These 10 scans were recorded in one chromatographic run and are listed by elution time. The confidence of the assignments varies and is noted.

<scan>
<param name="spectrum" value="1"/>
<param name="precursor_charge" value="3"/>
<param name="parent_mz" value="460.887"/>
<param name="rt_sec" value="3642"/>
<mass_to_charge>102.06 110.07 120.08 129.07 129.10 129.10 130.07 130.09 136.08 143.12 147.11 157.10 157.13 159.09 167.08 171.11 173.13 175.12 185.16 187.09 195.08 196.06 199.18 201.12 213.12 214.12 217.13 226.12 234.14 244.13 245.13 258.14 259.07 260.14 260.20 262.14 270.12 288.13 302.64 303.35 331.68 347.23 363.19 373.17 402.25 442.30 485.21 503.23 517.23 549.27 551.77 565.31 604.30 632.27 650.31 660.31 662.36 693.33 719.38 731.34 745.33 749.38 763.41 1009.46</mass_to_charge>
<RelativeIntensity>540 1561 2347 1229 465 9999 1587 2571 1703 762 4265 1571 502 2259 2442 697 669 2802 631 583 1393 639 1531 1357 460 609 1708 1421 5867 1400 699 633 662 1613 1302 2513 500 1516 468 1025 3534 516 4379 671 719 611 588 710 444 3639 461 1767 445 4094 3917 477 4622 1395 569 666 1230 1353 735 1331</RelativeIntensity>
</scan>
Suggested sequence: AGDKMEVTWTDK (prob. 99%)
Labelled peaks: 129.10 y1-18, 363.19 y3, 147.11 y1, 632.27 b6, 650.31 y5, 549.27 y4, 130.09 y1-17, 262.14 y2, 159.09 imm(W), 244.13 y2-18, 749.38 y6, 1009.46 y8, 129.07 b2, 503.23 b5, 731.34 b7, 485.21 b5-18, 102.06 imm(E)

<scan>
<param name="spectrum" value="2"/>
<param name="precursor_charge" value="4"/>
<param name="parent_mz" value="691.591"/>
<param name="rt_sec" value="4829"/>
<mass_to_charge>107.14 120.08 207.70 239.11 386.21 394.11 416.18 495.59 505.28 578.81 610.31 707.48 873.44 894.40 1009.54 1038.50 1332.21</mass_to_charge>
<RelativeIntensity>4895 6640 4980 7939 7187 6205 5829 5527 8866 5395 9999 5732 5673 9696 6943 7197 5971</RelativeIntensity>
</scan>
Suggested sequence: THFKPTPSIFQEQNTINTANEAM(ox)K (prob. 60%); or another sequence or form (prob. 40%)
Labelled peaks: 894.40 y8, 505.28 b9^2+, 239.11 b2, 386.21 b10^3+, 1009.54 b9, 120.08 imm(F), 416.18 internal TANE, 578.81 b10^2+

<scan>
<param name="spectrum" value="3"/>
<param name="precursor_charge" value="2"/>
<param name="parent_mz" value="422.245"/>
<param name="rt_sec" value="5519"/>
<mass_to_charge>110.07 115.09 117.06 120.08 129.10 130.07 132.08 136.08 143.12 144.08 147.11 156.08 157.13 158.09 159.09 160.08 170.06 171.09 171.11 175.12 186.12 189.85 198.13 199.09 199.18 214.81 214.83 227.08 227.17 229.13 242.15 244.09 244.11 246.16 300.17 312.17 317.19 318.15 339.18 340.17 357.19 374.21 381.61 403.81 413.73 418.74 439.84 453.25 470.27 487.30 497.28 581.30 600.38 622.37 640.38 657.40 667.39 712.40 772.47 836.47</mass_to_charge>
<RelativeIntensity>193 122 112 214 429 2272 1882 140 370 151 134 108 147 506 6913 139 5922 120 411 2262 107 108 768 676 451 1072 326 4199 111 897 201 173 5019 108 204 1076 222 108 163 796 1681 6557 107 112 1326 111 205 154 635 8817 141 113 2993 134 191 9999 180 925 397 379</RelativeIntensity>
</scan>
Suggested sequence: WGILGAAR (prob. 99%)
Labelled peaks: 657.40 y7, 487.30 y5, 159.09 imm(W), 374.21 y4, 244.11 b2, 600.38 y6, 175.12 y1, 357.19 b3, 413.73 precursor-17^2+, 229.13 y2-17, 470.27 b4, 158.09 y1-17, 199.18 internal IL-28, 171.11 internal GI, 143.12 internal GI-28, 317.19 y3, 300.17 y3-17, 242.15 internal LGA, 640.38 y7-17, 339.18 b3-18, 227.17 internal IL, 246.16 y2

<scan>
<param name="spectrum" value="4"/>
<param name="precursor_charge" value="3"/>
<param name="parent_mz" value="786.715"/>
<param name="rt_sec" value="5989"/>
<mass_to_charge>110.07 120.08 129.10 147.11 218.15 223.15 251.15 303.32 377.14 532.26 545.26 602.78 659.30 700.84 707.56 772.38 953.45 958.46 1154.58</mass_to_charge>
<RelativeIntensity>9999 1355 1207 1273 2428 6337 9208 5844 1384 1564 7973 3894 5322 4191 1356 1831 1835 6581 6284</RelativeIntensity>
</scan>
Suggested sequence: HLMEISQNHNPVWINPDDAK (prob. 90%)
Labelled peaks: 110.07 imm(H), 251.15 b2, 545.26 y5, 958.46 y8, 223.15 a2, 1154.58 y10, 659.30 y6, 700.84 b12^2+, 602.78 b10^2+, 218.15 y2, 953.45 b8, 772.38 y7, 147.11 y1, 129.10 y1-18

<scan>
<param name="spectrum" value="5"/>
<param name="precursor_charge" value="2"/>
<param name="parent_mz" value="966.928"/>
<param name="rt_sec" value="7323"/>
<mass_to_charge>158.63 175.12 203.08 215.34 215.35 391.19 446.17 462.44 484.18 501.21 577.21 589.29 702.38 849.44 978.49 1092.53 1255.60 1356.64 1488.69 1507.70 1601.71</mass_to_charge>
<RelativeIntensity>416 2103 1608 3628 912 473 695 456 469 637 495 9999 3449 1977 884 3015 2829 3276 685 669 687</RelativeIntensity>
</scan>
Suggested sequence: MAENMTYNEFLPTTDR (prob. 99%)
Labelled peaks: 589.29 y5, 702.38 y6, 1356.64 y11, 1092.53 y9, 1255.60 y10, 175.12 y1, 849.44 y7, 203.08 b2, 978.49 y8, 446.17 b4, 1601.71 y13, 577.21 b5, 391.19 y3

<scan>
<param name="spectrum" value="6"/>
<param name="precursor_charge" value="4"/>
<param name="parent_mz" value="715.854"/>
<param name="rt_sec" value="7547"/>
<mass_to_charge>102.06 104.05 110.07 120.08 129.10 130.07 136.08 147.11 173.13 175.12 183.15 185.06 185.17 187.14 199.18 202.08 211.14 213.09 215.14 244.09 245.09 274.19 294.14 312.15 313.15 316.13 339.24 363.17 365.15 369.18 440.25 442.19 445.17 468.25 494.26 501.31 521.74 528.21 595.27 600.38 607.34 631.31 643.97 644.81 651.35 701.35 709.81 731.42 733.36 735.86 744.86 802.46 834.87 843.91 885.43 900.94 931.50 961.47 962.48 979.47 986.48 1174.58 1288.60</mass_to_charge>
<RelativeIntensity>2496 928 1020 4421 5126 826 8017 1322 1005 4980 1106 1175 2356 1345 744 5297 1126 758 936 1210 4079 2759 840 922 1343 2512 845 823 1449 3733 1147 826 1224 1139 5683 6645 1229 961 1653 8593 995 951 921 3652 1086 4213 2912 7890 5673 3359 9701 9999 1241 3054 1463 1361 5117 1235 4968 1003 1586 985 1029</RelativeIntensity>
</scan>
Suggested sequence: FKDRHENDFVLSPTNEEAMVNLVR (prob. 99%)
Labelled peaks: 802.46 y7, 744.86 b12^2+, 600.38 y5, 731.42 y6, 501.31 y4, 931.50 y8, 175.12 y1, 120.08 imm(F), 701.35 b11^2+, 644.81 b10^2+, 735.86 b12-18^2+, 843.91 b14^2+, 274.19 y2, 102.06 imm(E), 595.27 b9^2+, 900.94 b15^2+, 313.15 internal PTN, 521.74 b8^2+, 244.09 internal EN, 1288.60 b10, 110.07 imm(H), 1174.58 y10, 104.05 imm(M), 643.97 b16^3+, 442.19 internal PTNE

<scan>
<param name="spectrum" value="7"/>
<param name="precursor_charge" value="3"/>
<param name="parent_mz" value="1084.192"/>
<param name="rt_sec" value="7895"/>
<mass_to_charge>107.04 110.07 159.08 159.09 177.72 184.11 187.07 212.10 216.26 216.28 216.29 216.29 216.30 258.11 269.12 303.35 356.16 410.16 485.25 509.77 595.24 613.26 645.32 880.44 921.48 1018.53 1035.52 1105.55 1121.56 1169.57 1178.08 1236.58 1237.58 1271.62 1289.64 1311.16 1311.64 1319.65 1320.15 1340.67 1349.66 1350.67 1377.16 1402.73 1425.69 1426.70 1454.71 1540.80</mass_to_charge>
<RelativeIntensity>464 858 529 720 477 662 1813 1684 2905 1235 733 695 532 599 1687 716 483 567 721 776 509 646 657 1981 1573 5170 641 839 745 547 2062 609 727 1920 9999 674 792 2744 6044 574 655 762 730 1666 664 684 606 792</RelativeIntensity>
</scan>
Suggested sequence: GEASGPNPWNATTLEWHLPSSPPPLENHSK (prob. 90%)
Labelled peaks: 1289.64 y12, 1320.15 y23^2+ M+1, 1018.53 y9, 1319.65 y23^2+, 1178.08 y21^2+, 1271.62 y12-18, 187.07 b2, 269.12 internal GPN, 212.10 internal PN, 1402.73 y13, 921.48 y8, 110.07 imm(H), 1105.55 y10, 509.77 y9^2+, 485.25 y4, 159.09 imm(W), 184.11 internal PN-28, 645.32 y12^2+, 613.26 b7, 258.11 b3, 1169.57 y21-17^2+, 159.08 a2, 595.24 b7-18, 356.16 internal SGPN

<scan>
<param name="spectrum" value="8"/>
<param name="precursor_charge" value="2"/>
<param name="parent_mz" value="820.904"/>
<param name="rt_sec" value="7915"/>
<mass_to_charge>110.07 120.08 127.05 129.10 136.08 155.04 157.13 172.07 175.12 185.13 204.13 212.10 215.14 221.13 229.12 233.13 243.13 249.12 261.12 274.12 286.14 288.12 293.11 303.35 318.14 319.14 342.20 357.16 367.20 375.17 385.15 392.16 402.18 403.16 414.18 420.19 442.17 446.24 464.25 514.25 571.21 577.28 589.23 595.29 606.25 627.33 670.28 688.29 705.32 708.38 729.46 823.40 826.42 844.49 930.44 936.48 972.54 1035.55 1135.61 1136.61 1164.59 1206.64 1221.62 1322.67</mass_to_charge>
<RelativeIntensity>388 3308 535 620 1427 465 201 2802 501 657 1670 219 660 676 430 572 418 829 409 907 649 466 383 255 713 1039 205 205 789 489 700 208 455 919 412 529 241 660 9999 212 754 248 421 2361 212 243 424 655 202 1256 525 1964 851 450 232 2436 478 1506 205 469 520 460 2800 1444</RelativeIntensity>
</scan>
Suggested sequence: GNFTGEVIDIMPYGK (prob. 99%)
Labelled peaks: 464.25 y4, 120.08 imm(F), 172.07 b2, 1221.62 y11, 936.48 y8, 595.29 y5, 823.40 y7, 204.13 y2, 1035.55 y9, 1322.67 y12, 136.08 imm(Y), 708.38 y6, 319.14 b3, 403.16 b4-17, 249.12 internal FT, 367.20 y3, 318.14 internal PYG, 221.13 internal FT-28, 446.24 y4-18, 688.29 b7-17, 286.14 internal GEV, 129.10 y1-18, 233.13 internal PY-28, 420.19 b4, 1164.59 y10, 288.12 internal TGE, 155.04 b2-17, 402.18 b4-18, 229.12 internal EV, 589.23 b6-17, 261.12 internal PY, 606.25 b6, 392.16 internal MPY, 342.20 internal EVI, 705.32 b7

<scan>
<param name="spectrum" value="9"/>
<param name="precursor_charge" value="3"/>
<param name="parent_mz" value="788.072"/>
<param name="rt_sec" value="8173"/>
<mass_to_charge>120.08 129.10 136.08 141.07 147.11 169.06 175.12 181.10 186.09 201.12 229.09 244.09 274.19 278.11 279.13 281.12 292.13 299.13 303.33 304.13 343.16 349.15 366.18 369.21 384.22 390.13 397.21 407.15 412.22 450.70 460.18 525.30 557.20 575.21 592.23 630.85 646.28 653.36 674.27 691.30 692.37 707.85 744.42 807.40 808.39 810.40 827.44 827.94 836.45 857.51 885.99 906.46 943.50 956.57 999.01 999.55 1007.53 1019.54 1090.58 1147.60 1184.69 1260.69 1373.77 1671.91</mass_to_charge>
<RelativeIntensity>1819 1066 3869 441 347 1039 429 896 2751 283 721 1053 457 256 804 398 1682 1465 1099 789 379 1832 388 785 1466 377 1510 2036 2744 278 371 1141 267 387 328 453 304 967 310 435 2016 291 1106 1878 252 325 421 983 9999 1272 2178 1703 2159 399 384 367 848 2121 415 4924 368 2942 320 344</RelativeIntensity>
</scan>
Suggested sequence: ANYQDVPSNIIGAIVDSNSTRK (prob. 99%)
Labelled peaks: 836.45 y16^2+, 1147.60 y11, 136.08 imm(Y), 1260.69 y12, 186.09 b2, 412.22 internal PSNI, 885.99 y17^2+, 943.50 y18^2+, 1019.54 y9, 407.15 internal YQD, 692.37 y6, 807.40 y7, 349.15 b3, 906.46 y8, 292.13 internal YQ, 299.13 internal PSN, 525.30 internal PSNII, 744.42 y14^2+, 129.10 y1-18, 244.09 internal QD, 169.06 b2-17, 827.94 y16-17^2+, 1007.53 y19^2+, 630.85 y12^2+, 691.30 b6, 827.44 y16-18^2+, 1090.58 y10, 281.12 internal PSN-18, 575.21 b5-17, 999.01 y19-17^2+, 343.16 internal QDV, 460.18 b4-17, 147.11 y1, 1671.91 y16, 592.23 b5, 1373.77 y13, 674.27 b6-17, 278.11 internal NY

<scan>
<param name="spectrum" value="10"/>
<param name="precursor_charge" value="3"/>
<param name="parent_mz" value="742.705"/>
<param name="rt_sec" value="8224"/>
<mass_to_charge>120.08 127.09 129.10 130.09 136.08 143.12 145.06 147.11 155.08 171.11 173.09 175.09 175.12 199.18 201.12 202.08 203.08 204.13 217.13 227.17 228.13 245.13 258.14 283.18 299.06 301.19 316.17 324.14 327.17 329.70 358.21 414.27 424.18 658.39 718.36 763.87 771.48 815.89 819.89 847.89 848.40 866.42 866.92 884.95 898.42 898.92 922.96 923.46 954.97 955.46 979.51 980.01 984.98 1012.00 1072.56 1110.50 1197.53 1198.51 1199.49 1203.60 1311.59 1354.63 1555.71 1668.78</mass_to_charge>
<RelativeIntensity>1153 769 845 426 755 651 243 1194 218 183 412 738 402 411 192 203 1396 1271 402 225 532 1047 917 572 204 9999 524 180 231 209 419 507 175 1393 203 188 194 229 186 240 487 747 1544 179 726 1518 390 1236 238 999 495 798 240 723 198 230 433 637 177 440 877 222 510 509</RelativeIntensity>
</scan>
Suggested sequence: SGINSLQWHMGEDIPFIPGK (prob. 99%)
Labelled peaks: 301.19 y3, 658.39 y6, 204.13 y2, 147.11 y1, 120.08 imm(F), 245.13 internal PF, 258.14 b3, 129.10 y1-18, 127.09 internal PG-28, 143.12 internal GI-28, 283.18 y3-18, 228.13 internal IN, 414.27 y4, 1203.60 y11, 130.09 y1-17, 358.21 internal IPF, 217.13 internal PF-28, 145.06 b2, 984.98 y17^2+, 155.08 internal PG, 329.70 y6^2+, 202.08 internal NS, 1072.56 y10, 771.48 y7, 201.12 internal SL, 763.87 y13^2+, 171.11 internal GI, 324.14 internal WH

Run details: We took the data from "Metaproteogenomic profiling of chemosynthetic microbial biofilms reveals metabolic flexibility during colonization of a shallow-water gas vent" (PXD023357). Sample conditions: organism: microbial mat metagenome (Epsilon- and Gammaproteobacteria); material: filamentous microbial biofilm; setting: shallow-water marine gas vent, about 3 m depth; extract: total protein, Laemmli buffer and urea, in-gel trypsin digest; method: label-free nanoLC-MS/MS, C18, Q Exactive HF, data-dependent acquisition. Proteolytic enzyme: trypsin.